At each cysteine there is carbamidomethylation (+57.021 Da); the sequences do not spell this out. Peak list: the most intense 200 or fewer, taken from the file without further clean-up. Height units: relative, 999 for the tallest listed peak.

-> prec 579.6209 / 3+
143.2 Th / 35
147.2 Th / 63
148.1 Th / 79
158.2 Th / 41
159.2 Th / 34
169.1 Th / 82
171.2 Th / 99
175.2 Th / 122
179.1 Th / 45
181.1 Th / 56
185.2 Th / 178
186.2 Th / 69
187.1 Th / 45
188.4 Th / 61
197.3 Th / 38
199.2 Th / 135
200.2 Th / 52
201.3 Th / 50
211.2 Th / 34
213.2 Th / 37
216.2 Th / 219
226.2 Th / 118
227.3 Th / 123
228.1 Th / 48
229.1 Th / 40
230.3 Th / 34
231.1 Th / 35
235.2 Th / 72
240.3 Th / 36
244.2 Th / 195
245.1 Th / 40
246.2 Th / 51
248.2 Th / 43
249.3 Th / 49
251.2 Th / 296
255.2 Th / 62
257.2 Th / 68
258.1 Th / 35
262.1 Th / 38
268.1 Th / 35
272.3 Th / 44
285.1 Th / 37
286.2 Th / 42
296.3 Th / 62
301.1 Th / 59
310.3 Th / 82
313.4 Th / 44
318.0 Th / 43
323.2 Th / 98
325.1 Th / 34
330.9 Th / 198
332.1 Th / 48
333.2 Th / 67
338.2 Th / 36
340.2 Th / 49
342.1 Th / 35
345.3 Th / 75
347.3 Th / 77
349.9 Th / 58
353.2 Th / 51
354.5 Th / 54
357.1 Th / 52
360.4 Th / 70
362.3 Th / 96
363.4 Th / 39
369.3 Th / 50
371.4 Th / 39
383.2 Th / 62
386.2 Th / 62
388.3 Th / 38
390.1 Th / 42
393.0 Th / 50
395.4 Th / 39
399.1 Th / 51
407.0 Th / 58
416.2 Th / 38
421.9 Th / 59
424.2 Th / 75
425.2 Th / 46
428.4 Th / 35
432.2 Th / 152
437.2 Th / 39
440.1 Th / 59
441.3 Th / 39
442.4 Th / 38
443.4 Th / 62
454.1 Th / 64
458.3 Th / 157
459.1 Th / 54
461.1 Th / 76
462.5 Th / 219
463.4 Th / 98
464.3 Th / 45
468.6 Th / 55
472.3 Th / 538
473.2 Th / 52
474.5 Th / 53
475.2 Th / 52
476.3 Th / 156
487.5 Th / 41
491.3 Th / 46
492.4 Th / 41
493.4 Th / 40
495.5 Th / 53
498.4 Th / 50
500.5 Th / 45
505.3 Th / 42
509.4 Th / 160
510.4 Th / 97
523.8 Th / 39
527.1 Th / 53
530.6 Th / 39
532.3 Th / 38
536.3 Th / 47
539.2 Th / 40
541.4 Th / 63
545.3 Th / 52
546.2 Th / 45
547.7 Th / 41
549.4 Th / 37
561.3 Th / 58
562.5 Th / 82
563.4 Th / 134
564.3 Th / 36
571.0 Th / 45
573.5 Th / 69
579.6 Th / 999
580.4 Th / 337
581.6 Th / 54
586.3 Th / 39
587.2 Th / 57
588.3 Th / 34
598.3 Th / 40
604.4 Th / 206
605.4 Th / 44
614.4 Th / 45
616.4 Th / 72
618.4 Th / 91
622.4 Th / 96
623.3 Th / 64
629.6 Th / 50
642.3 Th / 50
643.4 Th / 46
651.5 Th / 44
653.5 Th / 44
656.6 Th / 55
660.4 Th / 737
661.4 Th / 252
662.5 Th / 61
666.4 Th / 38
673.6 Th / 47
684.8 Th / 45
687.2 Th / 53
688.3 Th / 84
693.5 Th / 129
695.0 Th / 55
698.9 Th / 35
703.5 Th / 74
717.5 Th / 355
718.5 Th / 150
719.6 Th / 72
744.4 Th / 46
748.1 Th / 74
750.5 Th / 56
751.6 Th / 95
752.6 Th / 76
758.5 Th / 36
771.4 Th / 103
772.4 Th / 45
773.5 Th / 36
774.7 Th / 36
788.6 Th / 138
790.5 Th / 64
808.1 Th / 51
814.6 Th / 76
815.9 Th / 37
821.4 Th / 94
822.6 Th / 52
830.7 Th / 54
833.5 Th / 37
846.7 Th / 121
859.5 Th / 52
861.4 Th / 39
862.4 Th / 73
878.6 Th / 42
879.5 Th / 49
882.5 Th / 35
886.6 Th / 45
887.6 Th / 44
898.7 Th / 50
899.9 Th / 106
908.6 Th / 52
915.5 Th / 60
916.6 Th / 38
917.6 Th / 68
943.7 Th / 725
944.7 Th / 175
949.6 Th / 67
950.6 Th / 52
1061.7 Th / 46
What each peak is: 175.2 [y1], 563.4 [y5], 660.4 [y6], 788.6 [y7], 859.5 [y8], 323.2 [b3], 509.4 [b4], 255.2 [b4^2+], 622.4 [b5], 693.5 [b6], 821.4 [b7], 878.6 [b8], 440.1 [b8^2+], 949.6 [b9], 604.4 [b5-H2O], 564.3 [y5 iso1], 661.4 [y6 iso1], 822.6 [b7 iso1], 950.6 [b9 iso1]
Best hit: ANHWIAQGAQPTDTAR
Estimated probability: 0.99
Runners-up: nothing close
Mods: none
Theoretical neutral mass: 1735.8390 Da
Error: +1.1 ppm
Source protein: Small ribosomal subunit protein bS16 (rpsP, Q9RUT7)
Protein positions: 56-71
Organism: Deinococcus radiodurans

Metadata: The sample derives from Deinococcus radiodurans R1 = ATCC 13939 = DSM 20539. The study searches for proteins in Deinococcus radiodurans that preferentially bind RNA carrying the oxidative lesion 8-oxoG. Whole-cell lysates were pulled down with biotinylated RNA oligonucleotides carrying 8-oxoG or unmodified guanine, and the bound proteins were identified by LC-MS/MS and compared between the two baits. Sample conditions: strain: R1 (ATCC 13939); material: whole-cell lysate; genotype: wild type; treatment: 8-oxoG-modified RNA bait; medium: TGY; time: harvested at OD600 0.8; extract: RNA affinity pull-down eluate. Protein cleavage by trypsin. Method used for fragmentation: HCD. Fragment tolerance: 0.5 m/z.